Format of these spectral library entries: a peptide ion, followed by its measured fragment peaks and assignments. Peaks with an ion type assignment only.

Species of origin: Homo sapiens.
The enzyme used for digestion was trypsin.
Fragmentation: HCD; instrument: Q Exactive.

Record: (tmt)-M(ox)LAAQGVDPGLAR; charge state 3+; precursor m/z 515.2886
m/z 155.082; rel 6.3; assignment internal PG
m/z 157.097; rel 2.3; assignment internal GV
m/z 158.092; rel 4.9; assignment y1-NH3
m/z 175.119; rel 22.3; assignment y1
m/z 200.103; rel 3.1; assignment internal AQ
m/z 229.129; rel 3.7; assignment y2-NH3
m/z 230.170; rel 16.2; assignment intact tag
m/z 246.156; rel 2.5; assignment y2
m/z 257.160; rel 7.6; assignment y5++
m/z 268.166; rel 7.8; assignment internal PGL
m/z 270.108; rel 2.4; assignment internal DPG
m/z 339.202; rel 4.2; assignment internal PGLA
m/z 359.240; rel 2.5; assignment y3
m/z 377.206; rel 21.5; assignment b1
m/z 416.262; rel 13.1; assignment y4
m/z 426.291; rel 10.2; assignment b2-CH4SO
m/z 462.293; rel 4.4; assignment a2
m/z 490.290; rel 29.1; assignment b2
m/z 496.288; rel 7.0; assignment y5-NH3
m/z 497.328; rel 18.9; assignment b3-CH4SO
m/z 513.315; rel 100.0; assignment y5
m/z 533.333; rel 3.1; assignment a3
m/z 561.327; rel 27.7; assignment b3
m/z 568.366; rel 11.6; assignment b4-CH4SO
m/z 628.342; rel 5.5; assignment y6
m/z 632.364; rel 13.5; assignment b4
m/z 696.425; rel 5.5; assignment b5-CH4SO
m/z 753.445; rel 8.7; assignment b6-CH4SO
m/z 760.423; rel 3.0; assignment b5
m/z 784.432; rel 4.7; assignment y8
m/z 817.444; rel 8.7; assignment b6
Conf.: firm